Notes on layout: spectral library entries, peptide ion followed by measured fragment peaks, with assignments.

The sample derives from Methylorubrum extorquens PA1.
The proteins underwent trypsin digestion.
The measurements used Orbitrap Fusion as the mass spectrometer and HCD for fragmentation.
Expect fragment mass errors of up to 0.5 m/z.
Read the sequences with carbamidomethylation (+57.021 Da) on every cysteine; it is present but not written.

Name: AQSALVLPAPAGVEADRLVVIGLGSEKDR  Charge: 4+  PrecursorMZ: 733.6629
157.25, 36; 169.06, 60; 183.06, 78 <b2-NH3>; 185.18, 92; 200.07, 257 <b2>;
213.24, 91; 227.32, 61; 272.13, 91 <y2-H2O>; 273.01, 47; 284.20, 75;
286.98, 47; 299.21, 38; 325.04, 43; 326.25, 40; 336.00, 52;
340.12, 117 <b4-H2O>; 343.28, 64; 353.24, 75; 357.27, 51; 368.40, 38;
371.32, 101; 399.29, 99; 417.41, 96; 431.29, 43 <y8(2+)>; 451.30, 44;
454.24, 90 <b5-NH3>; 471.44, 59 <b5>; 484.39, 69; 485.36, 37; 502.25, 47;
525.50, 41; 530.39, 160 <y4-NH3>; 564.29, 47; 589.69, 70; 679.64, 69;
688.72, 162 <b15(2+) or y20-H2O(3+)>; 691.60, 85 <y6>; 694.78, 919 <y20(3+)>; 695.60, 67; 718.45, 91 <y21(3+)>;
721.93, 53; 723.52, 35; 735.75, 42; 750.70, 999 <y22(3+)>; 751.66, 167;
788.37, 382 <y23(3+)>; 789.05, 283; 821.37, 67; 823.65, 40; 839.11, 42;
848.08, 39; 850.06, 38; 861.51, 38 <y8>; 879.09, 130 <y16(2+)>; 957.24, 46 <y18(2+)>;
992.75, 53 <y19(2+)>; 1033.11, 45; 1041.43, 501 <y20(2+)>; 1042.23, 119; 1076.73, 39;
1117.16, 66; 1125.51, 625 <y22(2+)>; 1126.26, 217; 1181.72, 41 <y23(2+)>
Match probability: 0.99

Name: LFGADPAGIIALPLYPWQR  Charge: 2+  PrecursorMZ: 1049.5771
120.23, 61 <immonium F>; 169.00, 49; 183.08, 69; 233.09, 258; 244.11, 59;
261.18, 147 <b2>; 282.25, 47; 311.18, 146; 318.29, 119 <b3>; 339.38, 176;
355.56, 53; 389.32, 70 <b4>; 391.29, 116; 424.32, 65; 452.37, 140;
459.33, 65; 486.39, 111 <b5-H2O>; 504.36, 268 <b5>; 517.90, 45; 523.40, 116;
524.41, 44; 554.46, 45; 583.45, 49 <b6-H2O>; 586.46, 656 <y4>; 587.43, 170 <y4 13C>;
588.06, 46; 600.59, 46; 608.57, 48; 636.56, 161; 638.35, 51;
672.62, 172 <b7>; 695.38, 56; 713.13, 56; 729.45, 144 <b8>; 749.55, 96 <y5 or y13(2+)>;
751.56, 74; 785.61, 51; 798.32, 181 <y14(2+)>; 842.58, 238 <b9>; 843.68, 59 <b9 13C>;
844.59, 49; 879.74, 78; 898.86, 52; 955.68, 79 <b10>; 959.62, 999 <y7>;
960.60, 531 <y7 13C>; 961.55, 56; 968.49, 63; 1009.76, 58; 1016.33, 43;
1026.67, 53 <b11>; 1027.43, 70; 1038.15, 135; 1072.74, 158 <y8>; 1073.75, 111 <y8 13C>;
1139.74, 55 <b12>; 1143.80, 225 <y9>; 1144.80, 185 <y9 13C>; 1145.89, 53; 1256.79, 292 <y10>;
1257.84, 204 <y10 13C>; 1427.01, 90 <y12>; 1595.01, 47 <y14>; 1596.09, 167
Match probability: 0.99

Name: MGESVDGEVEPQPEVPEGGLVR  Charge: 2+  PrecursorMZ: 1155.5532
129.13, 75; 170.01, 75; 175.09, 156; 226.26, 70; 274.15, 81;
312.15, 74; 345.26, 86; 357.19, 103; 364.36, 135; 365.49, 119;
415.12, 71; 468.28, 126; 476.16, 69; 482.46, 80; 486.23, 70 <b5-H2O>;
501.51, 89 <y5>; 504.30, 75 <b5>; 551.29, 111; 583.36, 83; 605.51, 79;
619.42, 201 <b6>; 639.40, 70 <y12(2+)>; 676.51, 78 <b7>; 698.68, 248; 716.76, 99;
727.56, 999 <y7>; 728.54, 148 <y7 13C>; 769.49, 70; 787.56, 75 <b8-H2O>; 805.86, 129;
814.30, 92; 817.91, 79 <y15(2+)>; 826.62, 93 <y8>; 847.29, 79; 849.78, 112;
866.95, 83; 883.45, 98; 898.45, 73; 904.57, 165 <b9>; 927.04, 76;
983.65, 72; 997.23, 87 <y19(2+)>; 1006.13, 227; 1006.80, 542; 1008.64, 76;
1011.84, 90; 1013.02, 81; 1033.54, 210 <b10>; 1052.60, 280 <y10 or y20-H2O(2+)>; 1053.82, 81;
1062.69, 76; 1125.44, 88; 1137.71, 138; 1182.13, 75; 1241.86, 71;
1277.88, 459 <y12>; 1278.78, 297 <y12 13C>; 1279.75, 140; 1320.58, 84; 1376.82, 93;
1388.96, 84; 1406.91, 182 <y13>; 1505.95, 108 <y14>; 1584.39, 78
Match probability: 0.99

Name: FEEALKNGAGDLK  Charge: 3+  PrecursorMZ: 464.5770
115.13, 132; 120.05, 999 <immonium F>; 121.07, 87; 129.11, 725 <y1-H2O>; 130.19, 195;
143.04, 198; 147.03, 286 <y1>; 157.13, 62; 173.06, 150; 185.20, 155;
186.10, 189; 201.15, 174; 214.99, 84; 242.19, 145 <y2-H2O>; 243.20, 62;
249.06, 673 <a2>; 260.23, 509 <y2>; 272.15, 138; 277.17, 345 <b2>; 299.93, 100;
312.18, 78; 342.13, 98; 343.03, 70; 361.23, 107; 371.24, 95;
397.31, 62; 402.18, 107 <y8(2+)>; 415.22, 77 <y4-NH3>; 427.45, 63; 429.22, 71;
432.33, 64 <y4>; 443.72, 108; 458.31, 74 <y9(2+)>; 472.61, 77; 477.14, 73 <b4>;
485.23, 60; 493.82, 141 <y10(2+)>; 513.08, 99; 525.48, 111; 528.47, 136;
531.46, 76; 537.12, 194; 538.16, 98; 539.74, 62; 543.31, 147;
546.46, 92; 549.66, 195; 558.72, 249; 560.44, 146 <y6>; 561.52, 68 <y6 13C>;
575.42, 192; 581.15, 71; 593.58, 220; 594.40, 62; 605.16, 84;
614.30, 202; 623.13, 151; 625.47, 145; 674.58, 223 <y7>; 675.64, 121 <y7 13C>;
728.67, 64; 802.64, 85 <y8>; 803.66, 101; 856.48, 72
Match probability: 0.99

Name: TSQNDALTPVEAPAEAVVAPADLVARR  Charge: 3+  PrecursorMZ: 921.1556
171.11, 14; 299.27, 17; 301.02, 15; 307.96, 19; 358.40, 15;
412.34, 15; 413.17, 21 <b4-H2O>; 414.16, 20; 431.26, 25 <b4>; 445.30, 14;
449.22, 23; 449.90, 18; 484.87, 53 <y9(2+)>; 498.25, 21; 516.48, 13;
529.22, 22 <b5-NH3>; 546.32, 40 <b5>; 547.23, 15 <b5 13C>; 564.38, 14; 582.37, 28;
584.34, 15; 599.37, 24 <b6-H2O>; 600.27, 22; 614.48, 36 <y5>; 617.38, 26 <b6>;
619.43, 28 <y12(2+)>; 677.47, 19; 694.59, 14; 695.44, 19; 712.47, 23;
730.45, 35 <b7>; 767.95, 25 <y15(2+)>; 768.55, 17; 795.50, 16; 796.62, 16;
803.88, 82 <y16(2+)>; 813.53, 32 <b8-H2O>; 814.69, 14 <b8-H2O 13C>; 831.56, 26 <b8>; 852.97, 14;
868.13, 26 <y17(2+)>; 904.15, 14; 909.37, 31; 910.36, 28; 915.44, 61;
917.77, 16; 957.37, 16; 966.39, 999 <y19(2+)>; 967.26, 158; 968.16, 15;
994.96, 25; 1007.80, 31 <y20-H2O(2+)>; 1016.67, 286 <y20(2+)>; 1017.33, 357 <b21(2+)>; 1048.69, 14;
1064.59, 24; 1073.46, 220 <y21(2+)>; 1074.37, 41; 1108.89, 104 <y22(2+)>; 1109.87, 51;
1166.57, 75; 1167.29, 21; 1223.49, 36 <y24(2+)>; 1224.32, 15
Match probability: 0.99

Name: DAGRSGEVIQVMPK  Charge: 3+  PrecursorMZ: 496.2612
129.08, 472; 130.09, 153; 131.04, 135; 136.19, 194; 147.07, 219 <y1>;
159.03, 498 <a2>; 171.16, 113; 187.10, 216 <b2>; 212.86, 156; 215.16, 215;
226.19, 144 <b3-H2O or y2-H2O>; 227.17, 110; 229.99, 134; 244.20, 999 <b3 or y2>; 245.02, 141;
292.54, 157; 332.14, 110; 341.19, 115; 355.45, 131; 357.99, 231;
359.20, 146; 372.89, 483; 374.05, 153; 375.35, 407 <y3>; 379.27, 104;
400.51, 124; 429.44, 107; 456.06, 173; 457.86, 134; 464.13, 266;
469.94, 116; 474.38, 352 <y4>; 475.48, 117 <y4 13C>; 483.21, 111; 487.35, 214 <b5>;
507.67, 178 <b10(2+)>; 512.32, 131; 529.24, 188; 530.42, 105; 543.70, 104;
559.13, 163; 584.44, 327 <y5-H2O>; 585.42, 469 <y5-NH3>; 601.33, 104; 602.48, 511 <y5>;
603.53, 108 <y5 13C>; 651.18, 599 <y12(2+)>; 655.95, 213; 656.82, 296; 659.55, 127;
662.35, 115; 666.16, 112; 673.40, 918 <b7>; 674.46, 229 <b7 13C>; 715.51, 221 <y6>;
744.50, 219; 745.43, 133; 754.96, 166; 772.56, 686 <b8>; 773.48, 130 <b8 13C>;
793.48, 131; 885.75, 135; 1057.73, 140; 1058.66, 109
Match probability: 0.99